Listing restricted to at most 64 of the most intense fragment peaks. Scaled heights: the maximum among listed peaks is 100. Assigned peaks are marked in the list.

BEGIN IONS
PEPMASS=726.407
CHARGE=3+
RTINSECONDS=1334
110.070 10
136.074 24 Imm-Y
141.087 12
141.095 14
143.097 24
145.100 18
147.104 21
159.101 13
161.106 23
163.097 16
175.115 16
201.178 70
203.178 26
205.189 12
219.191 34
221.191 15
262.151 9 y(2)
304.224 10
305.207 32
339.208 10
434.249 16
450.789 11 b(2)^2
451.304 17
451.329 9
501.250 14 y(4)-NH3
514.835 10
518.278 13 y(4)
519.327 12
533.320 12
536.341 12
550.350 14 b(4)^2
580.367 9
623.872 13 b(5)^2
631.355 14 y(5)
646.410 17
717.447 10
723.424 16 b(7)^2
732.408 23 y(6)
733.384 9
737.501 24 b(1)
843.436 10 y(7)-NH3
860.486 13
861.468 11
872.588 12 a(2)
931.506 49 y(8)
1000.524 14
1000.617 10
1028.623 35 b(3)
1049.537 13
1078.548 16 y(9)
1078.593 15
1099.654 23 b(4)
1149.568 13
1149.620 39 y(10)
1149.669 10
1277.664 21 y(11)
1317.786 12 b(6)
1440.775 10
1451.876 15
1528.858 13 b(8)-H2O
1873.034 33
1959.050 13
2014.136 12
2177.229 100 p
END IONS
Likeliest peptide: [iTRAQ8plex]-K[iTRAQ8plex]YQAFAQTLQQSR 99%
Calculated monoisotopic mass: 2176.2214 Da | Share of listed intensity explained: 42% | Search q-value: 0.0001

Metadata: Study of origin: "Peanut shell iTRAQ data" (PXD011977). Organism of origin: Arachis hypogaea. Experimental condition: run type: fraction series; material: shell; extract: high-pH reversed-phase peptide fraction; itraq channels: mixed treatment conditions. The peptides result from digestion with trypsin. Analysis was carried out on TripleTOF 5600.